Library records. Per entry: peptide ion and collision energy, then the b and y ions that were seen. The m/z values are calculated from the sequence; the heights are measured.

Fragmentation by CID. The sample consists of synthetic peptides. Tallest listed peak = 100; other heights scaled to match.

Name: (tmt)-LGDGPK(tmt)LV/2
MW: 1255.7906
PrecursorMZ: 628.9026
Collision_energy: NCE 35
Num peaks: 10
343.254 6 b1
400.276 3 b2
513.821 11 b6 2+
515.303 100 b3
570.363 27 b7 2+
572.324 4 b4
685.481 4 y4
742.502 88 y5
857.529 2 y6
914.551 12 y7

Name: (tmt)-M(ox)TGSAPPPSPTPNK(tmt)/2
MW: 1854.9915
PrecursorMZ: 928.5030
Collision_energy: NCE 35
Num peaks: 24
376.276 3 y1
377.206 2 b1
478.253 1 b2
533.808 4 y8 2+
535.275 2 b3
582.335 12 y9 2+
587.371 18 y3
622.307 10 b4
688.419 1 y4
693.344 48 b5
785.472 18 y5
790.397 4 b6
872.504 3 y6
887.449 17 b7
969.557 12 y7
1066.609 17 y8
1071.534 6 b9
1163.662 100 y9
1234.699 5 y10
1269.635 6 b11
1321.731 1 y11
1378.753 2 y12
1479.800 2 y13
1480.730 2 b13

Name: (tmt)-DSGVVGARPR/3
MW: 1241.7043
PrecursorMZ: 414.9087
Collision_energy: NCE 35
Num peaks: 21
175.119 13 y1
250.159 3 y4 2+
272.172 19 y2
278.669 6 y5 2+
328.204 24 y6 2+
345.197 16 b1
377.738 5 y7 2+
406.248 41 y8 2+
428.273 3 y3
432.229 3 b2
449.764 72 y9 2+
486.277 20 b8 2+
489.251 44 b3
499.310 6 y4
534.804 21 b9 2+
556.331 31 y5
588.319 100 b4
655.400 7 y6
687.387 11 b5
744.409 4 b6
815.446 1 b7

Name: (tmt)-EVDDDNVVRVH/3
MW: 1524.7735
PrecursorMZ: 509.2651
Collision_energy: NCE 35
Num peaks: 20
156.077 10 y1
255.145 10 y2
305.195 6 y5 2+
359.213 4 b1
362.217 21 y6 2+
411.246 27 y3
419.730 24 y7 2+
458.281 10 b2
477.244 32 y8 2+
510.315 2 y4
573.308 24 b3
584.291 1 y10 2+
609.383 17 y5
636.325 27 b9 2+
685.859 100 b10 2+
688.335 27 b4
723.426 4 y6
803.362 30 b5
917.405 45 b6
1016.473 4 b7

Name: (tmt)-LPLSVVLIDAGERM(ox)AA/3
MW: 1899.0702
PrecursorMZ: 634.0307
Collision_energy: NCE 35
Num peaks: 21
308.127 3 y3
343.254 2 b1
361.169 3 y7 2+
418.682 1 y8 2+
464.229 6 y4
475.224 4 y9 2+
531.766 32 y10 2+
553.391 2 b3
581.300 100 y11 2+
593.271 7 y5
640.423 1 b4
650.293 15 y6
721.330 9 y7
739.492 7 b5
796.982 34 b13 2+
836.357 13 y8
838.560 11 b6
870.500 60 b14 2+
906.019 3 b15 2+
949.441 4 y9
951.644 6 b7

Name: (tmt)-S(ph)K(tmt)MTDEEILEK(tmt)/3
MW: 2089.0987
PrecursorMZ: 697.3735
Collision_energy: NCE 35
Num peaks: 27
309.705 1 y3 2+
376.276 45 y1
377.717 11 b2 2+
397.169 8 b1
430.768 2 y5 2+
443.237 10 b3 2+
493.761 16 b4 2+
505.318 67 y2
551.274 100 b5 2+
552.803 6 y7 2+
603.327 14 y8 2+
615.796 19 b6 2+
618.402 82 y3
680.317 61 b7 2+
731.486 38 y4
736.859 68 b8 2+
754.426 1 b2
793.401 52 b9 2+
847.476 30 y10 2+
857.922 16 b10 2+
860.529 19 y5
885.467 2 b3
989.572 66 y6
1101.542 2 b5
1104.599 10 y7
1205.646 5 y8
1336.687 3 y9

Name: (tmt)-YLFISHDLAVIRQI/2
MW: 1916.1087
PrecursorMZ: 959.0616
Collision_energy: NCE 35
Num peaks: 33
393.234 11 b1
416.262 34 y3
506.318 20 b2
529.346 14 y4
532.814 2 y9 2+
553.298 18 b7 2+
576.330 5 y10 2+
609.840 11 b8 2+
628.414 14 y5
645.358 30 b9 2+
653.386 43 b3
694.892 16 b10 2+
699.451 23 y6
706.406 2 y12 2+
751.434 7 b11 2+
762.948 11 y13 2+
766.470 41 b4
812.535 98 y7
829.485 68 b12 2+
853.502 20 b5
893.514 100 b13 2+
927.562 64 y8
990.561 5 b6
1064.621 16 y9
1105.588 61 b7
1151.653 39 y10
1218.672 5 b8
1264.737 14 y11
1289.709 7 b9
1388.778 9 b10
1411.806 23 y12
1501.862 7 b11
1524.890 18 y13